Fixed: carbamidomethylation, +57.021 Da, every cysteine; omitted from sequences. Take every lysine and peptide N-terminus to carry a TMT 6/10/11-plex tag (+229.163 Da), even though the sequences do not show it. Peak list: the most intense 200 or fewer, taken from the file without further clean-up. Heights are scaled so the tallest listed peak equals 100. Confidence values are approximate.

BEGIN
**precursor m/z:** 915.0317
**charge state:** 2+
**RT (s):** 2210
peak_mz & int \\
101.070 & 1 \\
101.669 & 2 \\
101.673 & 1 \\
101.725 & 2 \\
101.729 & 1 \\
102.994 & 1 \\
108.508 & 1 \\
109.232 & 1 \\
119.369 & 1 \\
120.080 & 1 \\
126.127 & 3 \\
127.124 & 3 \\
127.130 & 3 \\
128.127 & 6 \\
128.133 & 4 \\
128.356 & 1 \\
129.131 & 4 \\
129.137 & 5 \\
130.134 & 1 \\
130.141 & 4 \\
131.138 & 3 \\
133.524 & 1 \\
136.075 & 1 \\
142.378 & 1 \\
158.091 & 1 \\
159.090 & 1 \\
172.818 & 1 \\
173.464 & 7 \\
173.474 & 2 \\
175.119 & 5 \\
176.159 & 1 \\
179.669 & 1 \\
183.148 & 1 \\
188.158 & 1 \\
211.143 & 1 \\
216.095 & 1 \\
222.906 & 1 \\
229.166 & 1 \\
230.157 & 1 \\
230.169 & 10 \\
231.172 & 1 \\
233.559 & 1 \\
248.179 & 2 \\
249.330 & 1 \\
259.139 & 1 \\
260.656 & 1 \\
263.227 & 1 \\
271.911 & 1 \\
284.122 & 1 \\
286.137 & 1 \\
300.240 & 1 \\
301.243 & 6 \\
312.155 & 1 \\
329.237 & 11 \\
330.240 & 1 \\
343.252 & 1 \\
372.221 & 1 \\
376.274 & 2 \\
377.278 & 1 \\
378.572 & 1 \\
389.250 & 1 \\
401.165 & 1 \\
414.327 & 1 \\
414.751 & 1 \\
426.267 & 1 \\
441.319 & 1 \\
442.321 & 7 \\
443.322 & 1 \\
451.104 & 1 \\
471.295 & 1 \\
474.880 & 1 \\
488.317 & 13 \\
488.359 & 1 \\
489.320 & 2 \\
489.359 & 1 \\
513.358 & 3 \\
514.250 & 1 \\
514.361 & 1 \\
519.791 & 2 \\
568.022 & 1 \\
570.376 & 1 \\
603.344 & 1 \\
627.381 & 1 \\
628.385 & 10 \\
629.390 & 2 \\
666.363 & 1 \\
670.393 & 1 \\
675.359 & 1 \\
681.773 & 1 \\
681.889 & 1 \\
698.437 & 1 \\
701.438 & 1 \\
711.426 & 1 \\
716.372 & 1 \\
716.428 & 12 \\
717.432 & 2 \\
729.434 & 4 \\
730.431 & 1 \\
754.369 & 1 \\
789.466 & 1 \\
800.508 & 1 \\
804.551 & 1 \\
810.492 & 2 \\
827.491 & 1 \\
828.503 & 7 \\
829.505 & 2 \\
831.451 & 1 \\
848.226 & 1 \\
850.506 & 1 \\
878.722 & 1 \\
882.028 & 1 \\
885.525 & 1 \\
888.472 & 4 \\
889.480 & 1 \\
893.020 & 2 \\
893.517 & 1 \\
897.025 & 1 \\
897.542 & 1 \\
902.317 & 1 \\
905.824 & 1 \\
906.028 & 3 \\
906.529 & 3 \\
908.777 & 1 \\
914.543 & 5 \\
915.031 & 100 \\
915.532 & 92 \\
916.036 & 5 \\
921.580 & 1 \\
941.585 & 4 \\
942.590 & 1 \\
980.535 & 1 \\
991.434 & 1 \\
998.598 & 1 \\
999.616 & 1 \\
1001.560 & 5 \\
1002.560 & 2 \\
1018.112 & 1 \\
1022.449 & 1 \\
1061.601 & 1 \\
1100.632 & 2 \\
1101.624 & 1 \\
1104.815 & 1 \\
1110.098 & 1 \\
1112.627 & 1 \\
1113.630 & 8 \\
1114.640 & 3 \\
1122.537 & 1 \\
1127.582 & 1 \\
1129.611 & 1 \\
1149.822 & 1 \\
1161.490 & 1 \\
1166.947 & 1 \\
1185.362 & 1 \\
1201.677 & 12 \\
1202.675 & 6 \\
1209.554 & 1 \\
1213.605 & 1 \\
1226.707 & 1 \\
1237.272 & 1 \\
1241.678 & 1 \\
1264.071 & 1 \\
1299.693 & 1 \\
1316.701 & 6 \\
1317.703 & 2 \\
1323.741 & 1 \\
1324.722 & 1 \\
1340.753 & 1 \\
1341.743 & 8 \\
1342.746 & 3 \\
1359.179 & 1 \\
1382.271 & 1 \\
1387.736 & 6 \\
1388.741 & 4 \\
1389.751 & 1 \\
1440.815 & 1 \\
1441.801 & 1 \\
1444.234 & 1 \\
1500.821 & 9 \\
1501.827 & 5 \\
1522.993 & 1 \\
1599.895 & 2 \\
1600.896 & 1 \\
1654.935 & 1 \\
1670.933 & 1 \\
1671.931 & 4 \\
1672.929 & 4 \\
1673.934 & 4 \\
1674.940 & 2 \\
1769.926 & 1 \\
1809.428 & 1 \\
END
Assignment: VLADTVLGDLDVLTR
Match confidence: very high, 99%
Mods: only the fixed ones
Error: -1.1 ppm
Matched intensity: 83%
From protein: Dynein heavy chain, cytoplasmic (CTHT_0038920, G0S3U5)
Residues: 1879-1893
Precursor neutral mass: 1828.049 Da
Order not fixed by the main ion series: L13-T14
Fragment assignments: 126.127 is reporter; 127.124 is reporter; 127.130 is reporter; 128.127 is reporter; 128.133 is reporter; 129.131 is reporter; 129.137 is reporter; 130.134 is reporter; 130.141 is reporter; 131.138 is reporter; 158.091 is y1-NH3; 175.119 is y1; 230.169 is intact tag; 231.172 is intact tag isotope; 259.139 is y2-NH3; 286.137 is internal-LGD; 301.243 is a1; 329.237 is b1; 330.240 is b1 isotope; 372.221 is y3-NH3; 389.250 is y3; 401.165 is internal-GDLD; 414.327 is a2; 442.321 is b2; 443.322 is b2 isotope; 471.295 is y4-NH3; 488.317 is y4; 489.320 is y4 isotope; 513.358 is b3; 514.361 is b3 isotope; 603.344 is y5; 628.385 is b4; 629.390 is b4 isotope; 701.438 is a5; 711.426 is b5-H2O; 716.428 is y6; 717.432 is y6 isotope; 729.434 is b5; 730.431 is b5 isotope; 800.508 is a6; 810.492 is b6-H2O; 828.503 is b6; 829.505 is b6 isotope; 831.451 is y7; 888.472 is y8; 889.480 is y8 isotope; 906.028 is precursor-H2O++; 906.529 is precursor-H2O++ isotope; 915.031 is precursor++; 915.532 is precursor++ isotope; 916.036 is precursor++ 2nd isotope; 941.585 is b7; 942.590 is b7 isotope; 998.598 is b8; 1001.560 is y9; 1002.560 is y9 isotope; 1100.632 is y10; 1113.630 is b9; 1114.640 is b9 isotope; 1201.677 is y11; 1202.675 is y11 isotope; 1226.707 is b10; 1316.701 is y12; 1317.703 is y12 isotope; 1323.741 is b11-H2O; 1341.743 is b11; 1342.746 is b11 isotope; 1387.736 is y13; 1388.741 is y13 isotope; 1389.751 is y13 2nd isotope; 1440.815 is b12; 1500.821 is y14; 1501.827 is y14 isotope; 1654.935 is b14

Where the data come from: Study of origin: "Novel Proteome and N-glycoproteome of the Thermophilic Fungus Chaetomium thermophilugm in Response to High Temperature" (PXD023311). The sample derives from Thermochaetoides thermophila. Conditions of this sample: strain: CGMCC 3.17990; material: mycelium; medium: CCM medium; time: 3 days growth; temperature: 30, 50 and 55 °C mixed in one TMT set; fraction: 5. enzyme=trypsin. These are HCD spectra acquired on Q Exactive Plus.